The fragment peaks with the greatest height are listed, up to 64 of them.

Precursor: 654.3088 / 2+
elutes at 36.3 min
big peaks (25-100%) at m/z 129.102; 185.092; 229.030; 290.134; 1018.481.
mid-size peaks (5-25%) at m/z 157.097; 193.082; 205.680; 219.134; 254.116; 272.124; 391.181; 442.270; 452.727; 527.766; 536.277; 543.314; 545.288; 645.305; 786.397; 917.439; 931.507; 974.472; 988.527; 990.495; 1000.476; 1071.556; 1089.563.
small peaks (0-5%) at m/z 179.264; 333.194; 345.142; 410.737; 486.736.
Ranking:
* KLEATQDMTPSS (99%)
Chemical formula: C53H90N14O22S; Calculated mass: 1306.6075 Da; Error: -3.4 ppm; Matched intensity: 63%; Bonds covered: 6 of 11; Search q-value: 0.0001; Protein match: Microtubule-associated protein 2 (MAP2, P11137); Location: 1071-1082; Protein's organism: Homo sapiens; Measured neutral mass: 1306.603 Da; Stretches of unproven order: K1-A4, Q6-D7
Peak labels: 157.10 (int. PS-CO), 185.09 (int. PS), 193.08 (y(2)), 272.12 (y(3)-H2O), 290.13 (y(3)), 345.14 (int. TQD), 391.18 (y(4)), 442.27 (b(4)), 543.31 (b(5)), 645.31 (precursor-H2O^2), 786.40 (b(7)), 917.44 (b(8)), 990.50 (a(9)), 1000.48 (b(9)-H2O), 1018.48 (b(9))

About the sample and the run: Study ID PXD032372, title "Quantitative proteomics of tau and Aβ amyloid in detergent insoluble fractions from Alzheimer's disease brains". The analysed material came from Homo sapiens. The digesting enzyme was Lys-N. The peptide ions were fragmented by HCD; the mass spectrometer was Orbitrap Eclipse.